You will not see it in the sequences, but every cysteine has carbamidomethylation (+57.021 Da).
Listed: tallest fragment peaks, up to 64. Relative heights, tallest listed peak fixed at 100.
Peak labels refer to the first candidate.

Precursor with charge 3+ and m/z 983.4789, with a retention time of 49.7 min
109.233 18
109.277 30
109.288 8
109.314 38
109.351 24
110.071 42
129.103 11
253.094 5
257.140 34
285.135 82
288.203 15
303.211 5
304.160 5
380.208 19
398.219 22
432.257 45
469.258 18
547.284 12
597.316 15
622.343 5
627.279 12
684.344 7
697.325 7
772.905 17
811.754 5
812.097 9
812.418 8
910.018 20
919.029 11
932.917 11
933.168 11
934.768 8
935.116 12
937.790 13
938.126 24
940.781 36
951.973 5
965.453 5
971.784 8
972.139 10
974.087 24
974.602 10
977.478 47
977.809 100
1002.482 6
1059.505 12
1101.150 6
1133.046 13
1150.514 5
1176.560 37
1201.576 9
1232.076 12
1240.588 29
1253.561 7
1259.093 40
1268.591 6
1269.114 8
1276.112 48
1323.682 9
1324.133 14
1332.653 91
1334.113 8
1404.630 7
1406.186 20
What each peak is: 110.071 is imm H, 129.103 is y1-H2O, 257.140 is a2, 285.135 is b2, 303.211 is y2, 380.208 is b3-H2O, 398.219 is b3, 432.257 is y3, 469.258 is b4, 547.284 is y4, 597.316 is b5, 622.343 is y10(2+), 684.344 is b6, 772.905 is y13(2+), 937.790 is y24(3+), 938.126 is y24(3+) isotope, 951.973 is y16(2+), 965.453 is b17-NH3(2+), 977.478 is p-H2O(3+), 977.809 is p-NH3(3+), 1059.505 is y18(2+), 1133.046 is y19(2+), 1176.560 is y20(2+), 1201.576 is b21(2+), 1232.076 is y21-NH3(2+), 1240.588 is y21(2+), 1259.093 is b22(2+), 1276.112 is y22(2+), 1324.133 is y23-NH3(2+), 1332.653 is y23(2+), 1404.630 is b12, 1406.186 is y24(2+)
Top candidate: HFLAQSFNTNEDTAEKLRSPDDERK (almost certain)
Modifications: none; Chemical formula: C125H194N38O45; Calculated mass: 2947.4060 Da; Explained intensity: 68%; Precursor neutral mass: 2947.415 Da; Stretches of unproven order: N8-T9, N10-D12, T13-E15, K16-D21, R24-K25

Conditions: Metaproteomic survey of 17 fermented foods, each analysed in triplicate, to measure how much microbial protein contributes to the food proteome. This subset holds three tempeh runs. Sample details: material: tempeh; extract: SDS lysate, S-Trap tryptic peptides. Digest: trypsin. How were the spectra acquired? On Orbitrap Exploris 480, using HCD.